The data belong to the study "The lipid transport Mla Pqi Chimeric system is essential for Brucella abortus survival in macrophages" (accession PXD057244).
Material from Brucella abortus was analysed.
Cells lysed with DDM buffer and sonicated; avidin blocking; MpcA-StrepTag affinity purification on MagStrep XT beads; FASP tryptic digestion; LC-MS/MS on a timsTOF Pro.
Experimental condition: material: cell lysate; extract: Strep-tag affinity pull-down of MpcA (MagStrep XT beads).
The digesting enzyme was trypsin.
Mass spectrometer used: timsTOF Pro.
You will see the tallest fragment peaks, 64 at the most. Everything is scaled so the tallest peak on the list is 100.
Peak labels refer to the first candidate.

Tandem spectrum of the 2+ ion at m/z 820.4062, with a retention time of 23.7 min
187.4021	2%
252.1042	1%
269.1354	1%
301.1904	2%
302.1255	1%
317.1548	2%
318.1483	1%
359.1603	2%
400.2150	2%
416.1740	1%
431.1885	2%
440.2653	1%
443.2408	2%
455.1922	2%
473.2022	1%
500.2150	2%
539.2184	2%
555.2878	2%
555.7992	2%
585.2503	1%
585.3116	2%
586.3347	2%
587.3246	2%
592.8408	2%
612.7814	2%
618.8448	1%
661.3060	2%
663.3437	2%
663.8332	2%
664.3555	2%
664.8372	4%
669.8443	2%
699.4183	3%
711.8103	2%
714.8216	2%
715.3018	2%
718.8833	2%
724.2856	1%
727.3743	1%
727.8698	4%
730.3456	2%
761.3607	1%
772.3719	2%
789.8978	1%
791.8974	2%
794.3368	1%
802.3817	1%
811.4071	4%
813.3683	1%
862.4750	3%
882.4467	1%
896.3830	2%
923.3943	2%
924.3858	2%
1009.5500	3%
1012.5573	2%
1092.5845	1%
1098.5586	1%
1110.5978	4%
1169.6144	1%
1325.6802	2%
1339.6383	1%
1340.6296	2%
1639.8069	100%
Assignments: {"301.1904": "y3", "416.1740": "b4", "440.2653": "y4-NH3", "455.1922": "b5-H2O", "473.2022": "b5", "555.7992": "y9²⁺", "586.3347": "y5", "661.3060": "b12-H2O²⁺", "663.3437": "y12²⁺", "699.4183": "y6", "727.3743": "y13²⁺", "791.8974": "y14²⁺", "811.4071": "parent-H2O²⁺", "862.4750": "y7", "923.3943": "b9-H2O", "924.3858": "b9-NH3", "1009.5500": "y8", "1092.5845": "y9-H2O", "1110.5978": "y9", "1325.6802": "y12", "1339.6383": "b12", "1639.8069": "parent"}
Hits:
* GEQTGGTFYIERPGK - almost certain, 99%
Mods: none
Calculated monoisotopic mass: 1638.8002 Da
Error: -1.4 ppm
Share of listed intensity explained: 67%
Backbone bonds with an ion: 11 of 14
Precursor neutral mass: 1638.798 Da